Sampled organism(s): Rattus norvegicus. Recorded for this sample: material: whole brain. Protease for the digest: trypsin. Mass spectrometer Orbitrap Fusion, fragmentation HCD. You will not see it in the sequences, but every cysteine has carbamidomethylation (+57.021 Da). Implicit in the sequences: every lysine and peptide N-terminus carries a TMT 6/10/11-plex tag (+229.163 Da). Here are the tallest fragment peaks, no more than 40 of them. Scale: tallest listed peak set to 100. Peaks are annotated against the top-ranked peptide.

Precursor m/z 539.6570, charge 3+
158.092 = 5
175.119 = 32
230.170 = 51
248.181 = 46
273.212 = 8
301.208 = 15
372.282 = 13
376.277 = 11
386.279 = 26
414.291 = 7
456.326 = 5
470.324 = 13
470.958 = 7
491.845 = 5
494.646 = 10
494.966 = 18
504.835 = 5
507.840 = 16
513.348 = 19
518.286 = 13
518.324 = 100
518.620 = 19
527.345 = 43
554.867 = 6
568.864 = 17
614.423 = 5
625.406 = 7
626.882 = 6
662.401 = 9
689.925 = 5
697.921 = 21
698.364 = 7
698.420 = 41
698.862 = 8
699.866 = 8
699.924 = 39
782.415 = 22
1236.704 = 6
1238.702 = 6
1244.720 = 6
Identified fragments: 175.119 y1 +R | 301.208 b1 +A | 414.291 b2 +L | 386.279 b3^2 +K | 470.324 b5^2 +PA | 527.345 b6^2 +N | 158.092 y1-NH3 | 782.415 y7-CH4SO | 273.212 a1 | 518.324 precursor-CH4SO^3 | 230.170 cleaved tag
Peptide: ALKPANM[Oxidation]LER
Match confidence: near certain
Calculated mass: 1615.9485 Da; Share of listed intensity explained: 46%; Order taken from the database: P4-A5, M7-E9